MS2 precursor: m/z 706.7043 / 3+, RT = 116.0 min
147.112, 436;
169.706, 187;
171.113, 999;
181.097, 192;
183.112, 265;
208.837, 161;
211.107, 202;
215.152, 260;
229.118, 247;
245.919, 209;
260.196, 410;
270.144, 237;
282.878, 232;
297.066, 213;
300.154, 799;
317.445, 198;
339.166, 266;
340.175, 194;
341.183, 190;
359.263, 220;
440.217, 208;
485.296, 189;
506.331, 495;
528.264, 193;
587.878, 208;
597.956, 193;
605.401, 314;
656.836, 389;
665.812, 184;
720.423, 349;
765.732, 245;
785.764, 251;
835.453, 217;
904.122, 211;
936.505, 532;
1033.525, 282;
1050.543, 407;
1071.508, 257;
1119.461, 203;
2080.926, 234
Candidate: AVEVEPTASALNTN(deam)DVFVLK
Est. probability: 99%
Mods: deamidation on N14 | Formula: C94H152N22O33 | Monoisotopic mass: 2117.0892 Da | Mass error: +0.9 ppm | Explained intensity: 54% | Source protein: Scinderin like a (scinla, A0A671V506) | Position in protein: 521-540 | Order not shown by the fragments: A1-V2, V4-E5, P6-L11
Marked peaks:
147.112 → y1
260.196 → y2
359.263 → y3
506.331 → y4
605.401 → y5
720.423 → y6
835.453 → y7
936.505 → y8
1050.543 → y9
171.113 → b2
300.154 → b3
528.264 → b5
1033.525 → y9-NH3
211.107 → internal-VE-H2O
229.118 → internal-VE
270.144 → internal-PTA

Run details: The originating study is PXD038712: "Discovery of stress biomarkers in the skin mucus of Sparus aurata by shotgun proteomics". The origin of the sample is Sparus aurata. Sample details: material: skin mucus; treatment: hypoxia. The protein sample was treated with trypsin for digestion. Spectra from Q Exactive.